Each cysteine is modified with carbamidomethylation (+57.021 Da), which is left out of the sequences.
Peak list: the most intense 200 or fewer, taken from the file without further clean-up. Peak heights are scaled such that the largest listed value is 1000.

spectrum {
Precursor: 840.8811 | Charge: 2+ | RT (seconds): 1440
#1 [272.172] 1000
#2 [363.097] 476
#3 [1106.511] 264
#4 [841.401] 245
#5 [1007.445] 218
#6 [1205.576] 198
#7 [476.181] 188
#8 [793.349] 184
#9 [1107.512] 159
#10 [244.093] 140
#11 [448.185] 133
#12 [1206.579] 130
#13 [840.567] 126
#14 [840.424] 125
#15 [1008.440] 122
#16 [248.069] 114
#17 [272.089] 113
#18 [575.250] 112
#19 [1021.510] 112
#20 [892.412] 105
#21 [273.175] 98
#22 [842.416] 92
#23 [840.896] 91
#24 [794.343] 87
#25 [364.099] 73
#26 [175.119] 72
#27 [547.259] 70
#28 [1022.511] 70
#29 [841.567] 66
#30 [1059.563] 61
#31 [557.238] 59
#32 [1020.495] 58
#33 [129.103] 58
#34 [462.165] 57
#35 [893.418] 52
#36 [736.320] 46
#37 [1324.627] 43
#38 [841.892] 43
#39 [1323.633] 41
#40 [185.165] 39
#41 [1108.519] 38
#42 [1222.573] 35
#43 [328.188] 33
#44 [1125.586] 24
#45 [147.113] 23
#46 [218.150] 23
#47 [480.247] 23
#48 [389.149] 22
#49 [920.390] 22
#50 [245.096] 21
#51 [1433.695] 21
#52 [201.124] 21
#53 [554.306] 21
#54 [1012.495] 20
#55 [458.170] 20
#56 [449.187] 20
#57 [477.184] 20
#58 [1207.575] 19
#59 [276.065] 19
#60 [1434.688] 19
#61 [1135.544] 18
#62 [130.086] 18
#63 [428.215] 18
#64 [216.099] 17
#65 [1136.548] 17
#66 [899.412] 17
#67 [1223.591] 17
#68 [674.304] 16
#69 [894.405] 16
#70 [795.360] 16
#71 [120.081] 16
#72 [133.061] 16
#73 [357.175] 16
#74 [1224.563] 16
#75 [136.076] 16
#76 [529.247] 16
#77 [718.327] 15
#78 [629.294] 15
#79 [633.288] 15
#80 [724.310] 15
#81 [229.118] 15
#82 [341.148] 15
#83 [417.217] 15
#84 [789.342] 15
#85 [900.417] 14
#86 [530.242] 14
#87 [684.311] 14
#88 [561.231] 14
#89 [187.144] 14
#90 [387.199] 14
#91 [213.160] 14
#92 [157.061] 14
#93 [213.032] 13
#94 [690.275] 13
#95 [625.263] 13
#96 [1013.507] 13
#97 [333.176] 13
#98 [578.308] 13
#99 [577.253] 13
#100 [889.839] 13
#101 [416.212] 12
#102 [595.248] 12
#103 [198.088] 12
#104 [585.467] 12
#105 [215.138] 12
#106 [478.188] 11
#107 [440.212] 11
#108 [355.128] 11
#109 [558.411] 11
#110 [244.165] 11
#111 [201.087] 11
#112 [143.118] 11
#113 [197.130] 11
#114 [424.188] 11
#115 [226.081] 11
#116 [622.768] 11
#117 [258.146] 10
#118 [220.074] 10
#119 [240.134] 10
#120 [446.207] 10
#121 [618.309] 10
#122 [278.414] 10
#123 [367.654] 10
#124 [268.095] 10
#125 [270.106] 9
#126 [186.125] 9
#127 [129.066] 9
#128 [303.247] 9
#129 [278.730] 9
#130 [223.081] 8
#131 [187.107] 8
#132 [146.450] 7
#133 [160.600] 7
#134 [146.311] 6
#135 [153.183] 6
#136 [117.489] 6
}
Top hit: SCDIVVDVGGEYDPR
Confidence: 0.99
Modified residues: only the fixed ones
Elemental formula: C70H109N19O27S
Bonds covered: 11 of 14
From protein: MYG1 exonuclease (MYG1, Q9HB07)
Measured neutral mass: 1679.748 Da
Stretches of unproven order: S1-C2, G10-Y12
Peak identities:
y2 272.172
b3 363.097
y10 1106.511
y9 1007.445
y11 1205.576
b4 476.181
y7 793.349
y10 iso1 1107.512
int(GGE) 244.093
a4 448.185
y11 iso1 1206.579
y9 iso1 1008.440
b2 248.069
b5 575.250
y8 892.412
y2 iso1 273.175
b3 iso1 364.099
y1 175.119
a5 547.259
b5-H2O 557.238
y8 iso1 893.418
y6 736.320
int(IV-CO) 185.165
y10 iso2 1108.519
int(DIV) 328.188
int(CDI) 389.149
int(GGE) iso1 245.096
y13 1433.695
int(DI-CO) 201.124
b4-H2O 458.170
a4 iso1 449.187
b4 iso1 477.184
y11 iso2 1207.575
int(CD) 276.065
y13 iso1 1434.688
Imm-Y 136.076
int(DI) 229.118
b7 789.342
y3 387.199
int(IV) 213.160
b4 iso2 478.188
int(GGE-H2O) 226.081
a2 220.074

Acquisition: Organism: Homo sapiens. Conditions of this sample: run type: fraction series; strain: Hep3B; material: cells; health: hepatocellular carcinoma; method: Q Exactive, data-dependent LC-MS/MS; fraction: fraction 21. Fragmentation type: HCD.